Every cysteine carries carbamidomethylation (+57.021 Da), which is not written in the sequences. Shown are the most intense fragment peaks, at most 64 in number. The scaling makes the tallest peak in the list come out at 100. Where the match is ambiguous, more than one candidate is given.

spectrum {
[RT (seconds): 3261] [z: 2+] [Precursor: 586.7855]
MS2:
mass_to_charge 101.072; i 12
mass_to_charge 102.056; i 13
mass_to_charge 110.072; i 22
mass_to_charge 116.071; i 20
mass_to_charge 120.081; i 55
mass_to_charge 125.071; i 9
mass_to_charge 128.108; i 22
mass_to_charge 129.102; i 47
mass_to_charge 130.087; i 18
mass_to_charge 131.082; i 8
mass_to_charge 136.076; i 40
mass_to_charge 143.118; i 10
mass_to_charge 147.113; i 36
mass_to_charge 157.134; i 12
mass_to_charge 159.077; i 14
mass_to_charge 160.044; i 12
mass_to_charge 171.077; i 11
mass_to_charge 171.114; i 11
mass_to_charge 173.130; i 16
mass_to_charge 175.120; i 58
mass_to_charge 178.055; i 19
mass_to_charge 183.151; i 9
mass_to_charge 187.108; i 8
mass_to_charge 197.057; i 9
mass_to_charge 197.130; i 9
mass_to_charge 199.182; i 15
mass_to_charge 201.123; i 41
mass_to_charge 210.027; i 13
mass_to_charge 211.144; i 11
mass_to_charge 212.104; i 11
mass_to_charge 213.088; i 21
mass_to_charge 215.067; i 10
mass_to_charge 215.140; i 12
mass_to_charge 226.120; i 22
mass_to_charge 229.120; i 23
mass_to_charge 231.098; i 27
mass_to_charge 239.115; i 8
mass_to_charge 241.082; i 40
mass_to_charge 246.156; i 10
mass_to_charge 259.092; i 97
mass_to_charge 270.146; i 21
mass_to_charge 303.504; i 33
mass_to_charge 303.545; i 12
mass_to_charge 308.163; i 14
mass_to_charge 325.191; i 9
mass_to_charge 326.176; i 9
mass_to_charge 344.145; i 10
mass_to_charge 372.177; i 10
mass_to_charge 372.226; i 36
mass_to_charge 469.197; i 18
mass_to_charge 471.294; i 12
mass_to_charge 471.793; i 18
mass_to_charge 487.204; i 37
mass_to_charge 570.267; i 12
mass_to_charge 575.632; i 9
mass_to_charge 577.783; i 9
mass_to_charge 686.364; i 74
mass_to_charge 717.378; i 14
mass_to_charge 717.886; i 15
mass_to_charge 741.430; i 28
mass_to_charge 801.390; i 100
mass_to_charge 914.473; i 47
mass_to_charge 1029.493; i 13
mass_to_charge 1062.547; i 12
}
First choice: [+42.0106]-TDIDVPWER, probability 0.85
Modified residues: acetylation on the N-terminus; Formula: C52H77N13O18; Calculated mass: 1171.5510 Da; Mass error: +4.7 ppm; Matched intensity: 41%; Cleavages seen: 5 of 8; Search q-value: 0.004; From protein: S-adenosylmethionine synthase (metK, A0ABT6TUT0); Residues the ladder does not order: V5-E8
Marked peaks: 102.056 (E immonium), 116.071 (a1), 175.120 (y1), 231.098 (a2), 241.082 (b2-H2O), 259.092 (b2), 344.145 (int DID), 372.177 (b3), 469.197 (b4-H2O), 487.204 (b4), 570.267 (y4-NH3), 577.783 (prec-H2O 2+), 686.364 (y5), 801.390 (y6), 914.473 (y7), 1029.493 (y8)

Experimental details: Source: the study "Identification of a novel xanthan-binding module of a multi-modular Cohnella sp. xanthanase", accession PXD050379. The sample analysed here came from Cohnella sp. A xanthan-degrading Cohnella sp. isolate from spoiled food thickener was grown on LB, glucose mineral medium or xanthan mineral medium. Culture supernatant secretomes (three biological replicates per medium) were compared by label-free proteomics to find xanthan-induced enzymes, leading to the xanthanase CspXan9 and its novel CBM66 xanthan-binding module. Sample conditions: strain: 56 VKM B-36720; genome: JAZDQE000000000; material: culture supernatant (secretome); extract: in-gel tryptic digest. The enzyme used for digestion was trypsin. Spectra were acquired by HCD fragmentation; the instrument was Q Exactive HF.